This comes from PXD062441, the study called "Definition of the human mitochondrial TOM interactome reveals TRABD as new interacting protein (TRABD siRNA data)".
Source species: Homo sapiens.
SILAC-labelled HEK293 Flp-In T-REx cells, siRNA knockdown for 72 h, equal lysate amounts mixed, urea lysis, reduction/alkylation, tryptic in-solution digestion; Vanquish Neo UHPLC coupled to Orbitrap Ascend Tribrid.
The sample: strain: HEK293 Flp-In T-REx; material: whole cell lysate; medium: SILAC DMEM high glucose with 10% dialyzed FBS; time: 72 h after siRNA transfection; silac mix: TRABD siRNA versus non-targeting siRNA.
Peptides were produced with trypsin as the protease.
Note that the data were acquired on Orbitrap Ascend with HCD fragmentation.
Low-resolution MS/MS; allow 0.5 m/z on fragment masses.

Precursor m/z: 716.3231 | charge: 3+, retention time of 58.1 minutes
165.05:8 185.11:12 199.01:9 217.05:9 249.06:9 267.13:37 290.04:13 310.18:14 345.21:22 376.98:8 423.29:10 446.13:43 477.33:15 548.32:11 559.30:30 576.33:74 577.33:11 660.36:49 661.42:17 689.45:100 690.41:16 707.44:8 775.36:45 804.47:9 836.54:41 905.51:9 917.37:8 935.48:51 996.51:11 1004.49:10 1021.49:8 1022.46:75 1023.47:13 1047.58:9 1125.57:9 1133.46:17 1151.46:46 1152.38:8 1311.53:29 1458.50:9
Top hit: HEPLVLFC[Carbamidomethyl]ESC[Carbamidomethyl]DTLTC[Carbamidomethyl]R[Label:13C(6)15N(4)] - very high, 99%
PTMs: carbamidomethylation on C8, carbamidomethylation on C11, carbamidomethylation on C16 and a heavy SILAC label on R17
Formula: C83[13C]6H141N21[15N]4O30S3
Error: -2.2 ppm
Cleavages seen: 13 of 16
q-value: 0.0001
Protein: Transcription intermediary factor 1-beta (TRIM28, Q13263)
Protein positions: 214-230
Species: Homo sapiens
Measured neutral mass: 2145.947 Da
Stretches of unproven order: H1-E2, P3-L4, V5-L6
Fragment assignments: b6 689.45; y8 1022.46; b5 or y9++ 576.33; y7 935.48; y5 660.36; y9 1151.46; y6 775.36; y3 446.13; b7 836.54; b2 267.13; y4 559.30; y10 1311.53; y2 345.21; y9-H2O 1133.46; y5 isotope 661.42; b6 isotope 690.41; b4 477.33; y8 isotope 1023.47; y1 185.11; a5 548.32; b8 996.51; b2-H2O 249.06; y11 1458.50; b9 1125.57; y7-H2O 917.37; y9 isotope 1152.38